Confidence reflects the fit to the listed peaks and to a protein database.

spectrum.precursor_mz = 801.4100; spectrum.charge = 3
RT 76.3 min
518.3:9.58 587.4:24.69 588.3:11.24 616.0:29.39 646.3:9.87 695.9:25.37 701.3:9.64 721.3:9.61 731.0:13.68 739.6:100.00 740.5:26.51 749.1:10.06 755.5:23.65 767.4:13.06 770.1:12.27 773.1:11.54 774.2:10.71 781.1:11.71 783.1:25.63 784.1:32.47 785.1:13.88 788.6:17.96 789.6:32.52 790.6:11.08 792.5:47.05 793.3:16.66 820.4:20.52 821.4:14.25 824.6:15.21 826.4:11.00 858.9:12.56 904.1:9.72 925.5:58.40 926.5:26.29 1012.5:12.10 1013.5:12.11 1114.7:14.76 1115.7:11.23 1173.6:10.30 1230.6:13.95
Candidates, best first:
1) KLASEIIAVSC[Carbamidomethyl]GPQQC[Propionamide]QETLR - 75%
2) another sequence or form - 25%
Peak identities:
518.3,y4
646.3,y5
820.4,y6
1173.6,y9
1230.6,y10
616.0,y10 2+
695.9,y11 2+
739.6,y12 2+
824.6,y14 2+
755.5,b7
826.4,b8
925.5,b9
1012.5,b10
1114.7,b20 2+
783.1,b15-H2O 2+
926.5,b9 isotope

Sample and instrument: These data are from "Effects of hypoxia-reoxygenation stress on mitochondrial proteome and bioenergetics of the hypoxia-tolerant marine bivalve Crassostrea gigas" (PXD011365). Organism(s): Magallana gigas. Recorded for this sample: material: gill mitochondria; extract: phosphoprotein-enriched mitochondrial proteins. Digestion protease: trypsin. Peptides were fragmented with CID. The fragment scans are low resolution (about ±0.5 m/z).